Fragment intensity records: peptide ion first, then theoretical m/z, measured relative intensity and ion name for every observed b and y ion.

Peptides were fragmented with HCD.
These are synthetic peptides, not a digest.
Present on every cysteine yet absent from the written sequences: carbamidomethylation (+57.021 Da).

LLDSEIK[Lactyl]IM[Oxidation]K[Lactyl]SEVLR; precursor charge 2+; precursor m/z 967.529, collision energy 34
> 175.119, 999 (y1)
> 227.175, 340 (b2)
> 288.203, 229 (y2)
> 342.202, 322 (b3)
> 387.271, 228 (y3)
> 429.234, 169 (b4)
> 516.314, 146 (y4)
> 532.294, 385 (y8 2+)
> 558.277, 237 (b5)
> 603.346, 387 (y5)
> 671.361, 102 (b6)
> 803.462, 365 (y6)
> 871.477, 81 (b7)
> 950.498, 446 (y7)
> 1063.582, 547 (y8)
> 1263.698, 423 (y9)
> 1376.782, 99 (y10)

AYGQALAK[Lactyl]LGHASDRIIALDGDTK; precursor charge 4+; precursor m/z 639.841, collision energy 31
> 147.113, 250 (y1)
> 235.108, 530 (b2)
> 248.160, 999 (y2)
> 292.129, 85 (b3)
> 420.209, 285 (y4)
> 435.233, 24 (y12 3+)
> 551.317, 176 (y10 2+)
> 561.300, 227 (y16 3+)
> 608.830, 14 (y11 2+)
> 613.336, 91 (b17 3+)
> 628.006, 94 (y17 3+)
> 651.685, 247 (y18 3+)
> 652.346, 61 (y12 2+)
> 687.865, 32 (y13 2+)
> 689.380, 97 (y19 3+)
> 713.052, 248 (b20 3+)
> 713.059, 248 (y20 3+)
> 719.357, 107 (y7)
> 770.401, 32 (b22 3+)
> 774.752, 238 (y22 3+)
> 784.905, 378 (y15 2+)
> 832.441, 109 (y8)
> 841.447, 394 (y16 2+)
> 941.505, 212 (y17 2+)
> 945.525, 22 (y9)
> 977.024, 476 (y18 2+)
> 1033.566, 448 (y19 2+)
> 1069.074, 126 (b20 2+)
> 1069.084, 126 (y20 2+)
> 1097.584, 16 (b21 2+)
> 1205.622, 12 (b23 2+)
> 1374.722, 16 (y13)
> 1511.781, 11 (y14)

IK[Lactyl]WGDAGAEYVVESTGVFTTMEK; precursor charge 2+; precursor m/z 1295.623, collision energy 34
> 147.113, 125 (y1)
> 276.155, 150 (y2)
> 314.207, 999 (b2)
> 407.196, 133 (y3)
> 500.287, 209 (b3)
> 508.244, 363 (y4)
> 557.308, 124 (b4)
> 609.291, 378 (y5)
> 756.360, 639 (y6)
> 855.428, 110 (y7)
> 871.431, 108 (b8)
> 912.450, 288 (y8)
> 1013.497, 250 (y9)
> 1100.529, 477 (y10)
> 1229.572, 373 (y11)
> 1328.640, 386 (y12)
> 1427.709, 127 (y13)
> 1590.772, 120 (y14)
> 1719.815, 86 (y15)